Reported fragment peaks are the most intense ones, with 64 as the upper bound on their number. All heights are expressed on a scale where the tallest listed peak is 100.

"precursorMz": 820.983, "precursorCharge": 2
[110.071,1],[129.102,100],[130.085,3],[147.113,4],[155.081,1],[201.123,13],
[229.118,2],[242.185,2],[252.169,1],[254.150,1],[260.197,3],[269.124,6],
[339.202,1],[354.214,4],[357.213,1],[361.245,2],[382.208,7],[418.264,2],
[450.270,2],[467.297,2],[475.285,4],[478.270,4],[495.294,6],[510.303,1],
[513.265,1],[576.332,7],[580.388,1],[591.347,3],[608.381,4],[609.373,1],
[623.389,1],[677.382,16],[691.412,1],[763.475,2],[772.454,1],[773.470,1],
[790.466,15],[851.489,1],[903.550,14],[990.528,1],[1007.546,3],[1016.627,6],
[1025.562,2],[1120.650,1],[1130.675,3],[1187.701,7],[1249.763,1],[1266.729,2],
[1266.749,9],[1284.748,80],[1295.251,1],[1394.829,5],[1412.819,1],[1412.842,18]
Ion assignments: y1 +K 147.11, y2 +L 260.20, y3 +T 361.25, y4 +G 418.26, y5 +G 475.29, y6 +T 576.33, y7 +T 677.38, y8 +L 790.47, y9 +L 903.55, y10 +L 1016.63, y11 +N 1130.68, y12 +G 1187.70, y13 +P 1284.75, y14 +K 1412.84, y15++ +I 763.48, b2 +DI 229.12, b3 +K 357.21, b8 851.49, y1-H2O 129.10, y1-NH3 130.09, y2-H2O 242.19, y8-H2O 772.45, y13-H2O 1266.75, y14-H2O 1394.83, b3-H2O 339.20, a2 201.12, internal PG 155.08, internal PGN 269.12, internal PGNL 382.21, internal PGNLL 495.29
Peptide candidates:
* DIKPGNLLLTTGGTLK (confidence 99%)
Modifications: none | Calculated mass: 1639.9509 Da | Intensity explained: 89% | Neutral mass: 1639.951 Da

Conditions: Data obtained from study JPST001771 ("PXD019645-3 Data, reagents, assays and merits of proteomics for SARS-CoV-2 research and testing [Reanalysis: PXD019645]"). For digestion, trypsin was used. MS used: Orbitrap Fusion Lumos.